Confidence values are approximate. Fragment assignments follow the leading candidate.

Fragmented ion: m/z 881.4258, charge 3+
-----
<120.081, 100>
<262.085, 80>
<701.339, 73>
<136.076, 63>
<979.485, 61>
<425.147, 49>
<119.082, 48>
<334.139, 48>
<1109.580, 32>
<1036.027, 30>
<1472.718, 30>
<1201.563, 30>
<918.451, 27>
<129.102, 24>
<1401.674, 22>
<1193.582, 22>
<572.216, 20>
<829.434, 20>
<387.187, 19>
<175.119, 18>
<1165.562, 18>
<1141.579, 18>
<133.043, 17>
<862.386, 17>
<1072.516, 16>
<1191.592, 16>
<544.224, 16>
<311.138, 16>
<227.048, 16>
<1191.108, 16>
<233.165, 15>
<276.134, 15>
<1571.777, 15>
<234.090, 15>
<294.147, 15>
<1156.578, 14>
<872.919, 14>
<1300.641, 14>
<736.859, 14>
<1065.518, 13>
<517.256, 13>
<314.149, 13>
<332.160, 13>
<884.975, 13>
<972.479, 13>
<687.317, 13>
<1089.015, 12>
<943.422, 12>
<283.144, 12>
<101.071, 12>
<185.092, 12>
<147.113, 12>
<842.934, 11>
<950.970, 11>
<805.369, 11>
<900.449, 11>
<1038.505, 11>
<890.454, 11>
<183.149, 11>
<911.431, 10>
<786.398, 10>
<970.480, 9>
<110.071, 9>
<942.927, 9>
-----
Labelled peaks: 175.119 (y1 +R); 517.256 (y4 +PC[Propionamide]A); 701.339 (y6 +PS); 829.434 (y7 +K); 1072.516 (y9 +NE); 1201.563 (y10 +E); 1300.641 (y11 +V); 1401.674 (y12 +T); 1472.718 (y13 +A); 736.859 (y13^2); 1571.777 (y14 +V); 786.398 (y14^2); 842.934 (y15^2 +I); 900.449 (y16^2 +D); 950.970 (y17^2 +T); 979.485 (y18^2 +G); 1036.027 (y19^2 +I); 1191.108 (y21^2 +YF); 262.085 (b2 +TC[Carbamidomethyl]); 425.147 (b3 +Y); 572.216 (b4 +F); 970.480 (y18-18^2); 234.090 (a2); 544.224 (a4); 185.092 (int. PS); 283.144 (int. YF-28); 311.138 (int. YF); 387.187 (int. IGTD); 120.081 (immonium F); 133.043 (immonium C(cam)); 136.076 (immonium Y)
Peptide call: TC[Carbamidomethyl]YFIGTDIVATVENEKPSPC[Propionamide]AR [70%]
Observed mass: 2641.256 Da

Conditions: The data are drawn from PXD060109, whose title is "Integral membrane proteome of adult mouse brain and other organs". Sample organism: Mus musculus. The sample: genotype: wild type; material: skeletal muscle; extract: integral membrane fraction (carbonate-extracted); time: adult. Proteins were proteolysed with trypsin.